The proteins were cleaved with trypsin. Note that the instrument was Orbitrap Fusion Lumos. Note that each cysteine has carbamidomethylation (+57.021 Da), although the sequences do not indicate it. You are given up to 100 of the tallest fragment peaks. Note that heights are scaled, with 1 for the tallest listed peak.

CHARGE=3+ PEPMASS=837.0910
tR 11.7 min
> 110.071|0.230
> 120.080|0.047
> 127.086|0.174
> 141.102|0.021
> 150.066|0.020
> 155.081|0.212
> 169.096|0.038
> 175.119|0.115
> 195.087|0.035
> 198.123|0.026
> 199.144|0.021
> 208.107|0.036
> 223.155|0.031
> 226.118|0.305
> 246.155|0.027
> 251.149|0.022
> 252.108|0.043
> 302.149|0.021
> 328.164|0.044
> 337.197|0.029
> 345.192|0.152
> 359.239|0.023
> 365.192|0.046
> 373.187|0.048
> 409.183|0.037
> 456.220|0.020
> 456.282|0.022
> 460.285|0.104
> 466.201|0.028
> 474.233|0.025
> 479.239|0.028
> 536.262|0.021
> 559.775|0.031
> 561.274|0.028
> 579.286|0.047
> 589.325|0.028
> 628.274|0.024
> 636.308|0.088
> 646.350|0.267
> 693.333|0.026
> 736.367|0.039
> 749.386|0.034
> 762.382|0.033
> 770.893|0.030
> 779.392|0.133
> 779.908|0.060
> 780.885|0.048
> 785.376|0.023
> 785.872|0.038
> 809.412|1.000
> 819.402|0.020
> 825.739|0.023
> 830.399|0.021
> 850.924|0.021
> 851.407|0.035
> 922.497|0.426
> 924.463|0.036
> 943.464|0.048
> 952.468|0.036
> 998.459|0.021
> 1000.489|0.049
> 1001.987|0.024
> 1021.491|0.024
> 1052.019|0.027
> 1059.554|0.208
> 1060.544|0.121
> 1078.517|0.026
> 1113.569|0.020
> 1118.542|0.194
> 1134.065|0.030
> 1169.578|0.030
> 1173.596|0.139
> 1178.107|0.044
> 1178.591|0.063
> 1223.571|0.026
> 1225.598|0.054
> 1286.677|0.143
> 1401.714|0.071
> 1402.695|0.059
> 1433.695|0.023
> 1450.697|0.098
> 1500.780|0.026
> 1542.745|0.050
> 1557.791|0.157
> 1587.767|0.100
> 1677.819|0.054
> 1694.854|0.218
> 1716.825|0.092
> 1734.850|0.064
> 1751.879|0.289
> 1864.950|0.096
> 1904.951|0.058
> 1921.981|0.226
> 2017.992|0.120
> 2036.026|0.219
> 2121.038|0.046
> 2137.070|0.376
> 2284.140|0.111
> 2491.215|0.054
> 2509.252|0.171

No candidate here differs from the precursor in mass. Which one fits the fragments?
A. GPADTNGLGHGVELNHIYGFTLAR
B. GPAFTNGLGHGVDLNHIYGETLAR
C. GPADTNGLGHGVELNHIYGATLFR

B fits best.

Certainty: 0.99
Fragment assignments:
- 110.071: immonium H
- 120.080: immonium F
- 127.086: a2
- 141.102: internal PA-CO
- 155.081: b2
- 169.096: internal PA
- 175.119: y1
- 195.087: internal GH
- 198.123: a3
- 208.107: b3-H2O
- 223.155: internal HI-CO
- 226.118: b3
- 246.155: y2
- 251.149: internal HI
- 252.108: internal NH
- 345.192: a4
- 359.239: y3
- 365.192: internal LNH
- 373.187: b4
- 409.183: internal HGVD
- 456.220: b5-H2O
- 460.285: y4
- 474.233: b5
- 589.325: y5
- 628.274: b7-NH3
- 646.350: y6
- 770.893: y14-NH3++
- 785.376: b16-H2O++
- 785.872: b16-NH3++
- 809.412: y7
- 850.924: b17++
- 922.497: y8
- 924.463: y17-NH3++
- 952.468: b10
- 1059.554: y9
- 1134.065: y21-NH3++
- 1169.578: y22-NH3++
- 1173.596: y10
- 1223.571: b13
- 1286.677: y11
- 1401.714: y12
- 1450.697: b15
- 1500.780: y13
- 1557.791: y14
- 1587.767: b16
- 1677.819: y15-NH3
- 1694.854: y15
- 1734.850: y16-NH3
- 1751.879: y16
- 1864.950: y17
- 1904.951: y18-NH3
- 1921.981: y18
- 2017.992: y19-H2O
- 2036.026: y19
- 2137.070: y20
- 2284.140: y21
- 2509.252: precursor